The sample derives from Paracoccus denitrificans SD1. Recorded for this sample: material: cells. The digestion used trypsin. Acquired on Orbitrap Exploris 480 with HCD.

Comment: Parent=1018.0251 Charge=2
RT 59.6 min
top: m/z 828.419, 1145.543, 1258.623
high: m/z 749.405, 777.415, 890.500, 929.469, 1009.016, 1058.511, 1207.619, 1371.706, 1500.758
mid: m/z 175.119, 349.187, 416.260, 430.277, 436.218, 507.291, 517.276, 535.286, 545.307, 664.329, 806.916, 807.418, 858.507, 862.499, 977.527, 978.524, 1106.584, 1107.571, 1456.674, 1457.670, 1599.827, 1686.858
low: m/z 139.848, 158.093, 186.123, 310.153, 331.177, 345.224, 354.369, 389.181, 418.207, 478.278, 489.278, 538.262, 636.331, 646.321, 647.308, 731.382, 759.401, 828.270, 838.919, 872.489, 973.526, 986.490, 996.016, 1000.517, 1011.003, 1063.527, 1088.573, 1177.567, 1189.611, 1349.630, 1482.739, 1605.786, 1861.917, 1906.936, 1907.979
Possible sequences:
#1 KGYSVELLSETPGEEAGIR | 0.99
PTMs: none
Error: +4.3 ppm
Share of listed intensity explained: 80%
Bonds covered: 15 of 18
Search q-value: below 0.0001
Stretches of unproven order: P12-E14, G17-I18
Fragment matches:
m/z 158.09: y1-NH3
m/z 175.12: y1
m/z 186.12: b2
m/z 331.18: b3-H2O
m/z 345.22: y3
m/z 349.19: b3
m/z 416.26: y4
m/z 418.21: b4-H2O
m/z 436.22: b4
m/z 507.29: a5
m/z 517.28: b5-H2O
m/z 535.29: b5
m/z 545.31: y5
m/z 636.33: a6
m/z 646.32: b6-H2O
m/z 647.31: b6-NH3
m/z 664.33: b6
m/z 759.40: b7-H2O
m/z 777.42: b7
m/z 828.42: y8
m/z 862.50: a8
m/z 872.49: b8-H2O
m/z 890.50: b8
m/z 929.47: y9
m/z 977.53: b9
m/z 978.52: b9 13C
m/z 1009.02: precursor-H2O 2+
m/z 1058.51: y10
m/z 1088.57: b10-H2O
m/z 1106.58: b10
m/z 1145.54: y11
m/z 1189.61: b11-H2O
m/z 1207.62: b11
m/z 1258.62: y12
m/z 1371.71: y13
m/z 1482.74: y14-H2O
m/z 1500.76: y14
m/z 1599.83: y15
m/z 1686.86: y16
m/z 1906.94: y18